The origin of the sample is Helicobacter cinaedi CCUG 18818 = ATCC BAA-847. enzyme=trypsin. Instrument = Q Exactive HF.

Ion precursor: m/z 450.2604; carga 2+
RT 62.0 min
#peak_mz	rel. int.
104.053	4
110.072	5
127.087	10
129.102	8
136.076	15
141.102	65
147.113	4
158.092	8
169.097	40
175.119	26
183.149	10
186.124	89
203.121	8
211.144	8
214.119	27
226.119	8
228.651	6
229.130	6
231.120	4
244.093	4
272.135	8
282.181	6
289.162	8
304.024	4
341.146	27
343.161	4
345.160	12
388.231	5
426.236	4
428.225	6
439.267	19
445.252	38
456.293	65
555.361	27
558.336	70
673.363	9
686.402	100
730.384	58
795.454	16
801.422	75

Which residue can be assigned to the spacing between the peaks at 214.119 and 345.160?
The difference is 131.041, which corresponds to methionine (M), residue mass 131.040.

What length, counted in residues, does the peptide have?
Number of residues: 8.

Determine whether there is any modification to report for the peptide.
No, none.

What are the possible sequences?
1. NVMVPIAR | confident, 99%

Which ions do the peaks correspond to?
Imm-M: 104.053
y(1)-17: 158.092
y(1): 175.119
int. PI-28: 183.149
a(2): 186.124
int. PI: 211.144
b(2): 214.119
y(4)^2: 228.651
y(2)-17: 229.130
int. PIA: 282.181
b(3): 345.160
y(4)-17: 439.267
y(4): 456.293
y(5): 555.361
y(6): 686.402

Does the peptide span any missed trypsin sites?
No site was missed.

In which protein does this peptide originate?
DJ-1 family protein (HCBAA847_1032, A0AAI8MM67), residues 3 to 10.